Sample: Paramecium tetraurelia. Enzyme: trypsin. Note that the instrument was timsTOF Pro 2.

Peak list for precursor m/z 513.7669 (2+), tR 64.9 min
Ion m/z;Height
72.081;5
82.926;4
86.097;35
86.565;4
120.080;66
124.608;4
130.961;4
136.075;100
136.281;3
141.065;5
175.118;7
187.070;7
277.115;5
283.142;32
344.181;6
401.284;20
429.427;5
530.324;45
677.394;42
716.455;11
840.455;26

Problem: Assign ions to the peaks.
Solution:
| m/z | ion |
|---|---|
| 175.12 | y1 +R |
| 401.28 | y3 +IL |
| 530.32 | y4 +E |
| 677.39 | y5 +F |
| 840.46 | y6 +Y |
| 187.07 | b2 +AD |
| 277.12 | internal FE |
| 86.10 | immonium L/I |
| 120.08 | immonium F |
| 136.08 | immonium Y |

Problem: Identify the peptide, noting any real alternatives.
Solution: ADYFEILR (prob. 99%)

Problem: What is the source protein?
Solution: Actin-related protein 2/3 complex subunit 4 (GSPATT00005484001, A0BUM1), residues 102 to 109 (other genes whose proteins hold it: 1).

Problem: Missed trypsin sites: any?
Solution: No.

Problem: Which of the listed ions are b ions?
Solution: b2.

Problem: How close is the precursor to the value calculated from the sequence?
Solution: Calculation gives m/z 513.7664, hence an error of +1.0 ppm.